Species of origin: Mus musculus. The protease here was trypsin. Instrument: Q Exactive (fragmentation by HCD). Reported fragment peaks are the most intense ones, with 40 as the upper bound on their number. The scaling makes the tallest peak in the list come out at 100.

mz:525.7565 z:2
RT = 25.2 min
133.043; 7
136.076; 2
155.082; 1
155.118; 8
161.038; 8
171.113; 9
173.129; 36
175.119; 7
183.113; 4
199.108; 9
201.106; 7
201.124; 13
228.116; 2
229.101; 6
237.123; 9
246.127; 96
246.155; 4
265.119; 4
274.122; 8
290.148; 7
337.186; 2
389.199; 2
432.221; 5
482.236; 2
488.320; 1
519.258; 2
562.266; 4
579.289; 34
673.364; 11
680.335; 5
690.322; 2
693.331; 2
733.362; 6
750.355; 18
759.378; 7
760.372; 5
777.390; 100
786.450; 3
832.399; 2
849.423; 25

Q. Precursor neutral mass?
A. The value is 1049.498 Da, the product of (m/z − 1.00728) and 2.

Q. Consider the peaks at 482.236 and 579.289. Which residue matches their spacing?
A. Gap of 97.053 observed, consistent with residue mass 97.053 for proline (P).

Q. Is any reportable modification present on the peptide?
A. Yes, this peptide carries carbamidomethylation on C1.

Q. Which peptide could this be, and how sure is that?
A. C[Carbamidomethyl]IPTPGSYR
Est. probability: 99%
Next best: none

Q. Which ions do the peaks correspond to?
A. 175.119 is y1; 482.236 is y4; 579.289 is y5; 290.148 is y5²⁺; 680.335 is y6; 777.390 is y7; 389.199 is y7²⁺; 274.122 is b2; 562.266 is y5-NH3; 759.378 is y7-H2O; 133.043 is a1; 246.127 is a2; 155.082 is internal PG; 171.113 is internal PT-CO; 199.108 is internal PT; 136.076 is Imm-Y
Another precursor seems to contribute: TVVGNFGEAR, 2+, precursor 525.27. Ions: 201.124 is b2; 246.155 is y2; 432.221 is y4; 693.331 is y6; 750.355 is y7; 849.423 is y8